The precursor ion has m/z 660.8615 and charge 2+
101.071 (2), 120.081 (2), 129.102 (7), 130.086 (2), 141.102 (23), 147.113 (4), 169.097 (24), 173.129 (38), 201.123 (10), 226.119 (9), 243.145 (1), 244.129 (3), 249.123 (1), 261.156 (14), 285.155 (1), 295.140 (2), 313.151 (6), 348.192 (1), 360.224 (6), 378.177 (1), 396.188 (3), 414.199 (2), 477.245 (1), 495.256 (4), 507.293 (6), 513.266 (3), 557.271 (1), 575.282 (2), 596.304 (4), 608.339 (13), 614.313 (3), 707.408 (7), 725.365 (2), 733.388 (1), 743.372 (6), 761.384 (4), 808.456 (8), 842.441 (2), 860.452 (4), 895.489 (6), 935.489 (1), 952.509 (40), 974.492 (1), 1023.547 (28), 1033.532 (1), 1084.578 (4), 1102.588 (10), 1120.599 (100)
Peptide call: TVPAGSTVTFVNK
Estimated confidence: 0.99
PTMs: none | Precursor mass error: -0.1 ppm | Bonds covered: 11 of 12 | Peptide ends: one end was not made by the enzyme
What each peak is:
ion	m/z
y1	147.113
y2	261.156
y3	360.224
y4	507.293
y5	608.339
y6	707.408
y7	808.456
y8	895.489
y9	952.509
y10	1023.547
y11	1120.599
b2	201.123
b6	513.266
b7	614.313
y1-H2O	129.102
y1-NH3	130.086
y2-H2O	243.145
y2-NH3	244.129
y9-NH3	935.489
y11-H2O	1102.588
b6-H2O	495.256
b7-H2O	596.304
a2	173.129
int. PA-CO	141.102
int. PA	169.097
int. PAG	226.119
int. TF	249.123
int. PAGS	313.151
int. VTF	348.192
int. PAGST	414.199
imm(F)	120.081

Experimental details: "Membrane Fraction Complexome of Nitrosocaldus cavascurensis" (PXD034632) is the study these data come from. Sample source (organism): Candidatus Nitrosocaldus cavascurensis. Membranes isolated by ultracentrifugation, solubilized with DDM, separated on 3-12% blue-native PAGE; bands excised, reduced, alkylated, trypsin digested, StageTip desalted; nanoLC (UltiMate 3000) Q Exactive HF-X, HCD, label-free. Sample details: material: cell membrane fraction; medium: freshwater medium with 1 mM ammonium chloride and 1 mM pyruvate; setting: bioreactor batch culture at 68 °C, pH 7.0; extract: n-dodecyl-beta-D-maltoside solubilized membrane proteins, blue-native PAGE gel bands. The enzyme used for digestion was trypsin. Fragment m/z values are singly charged equivalents where a charge could be assigned, and as recorded otherwise.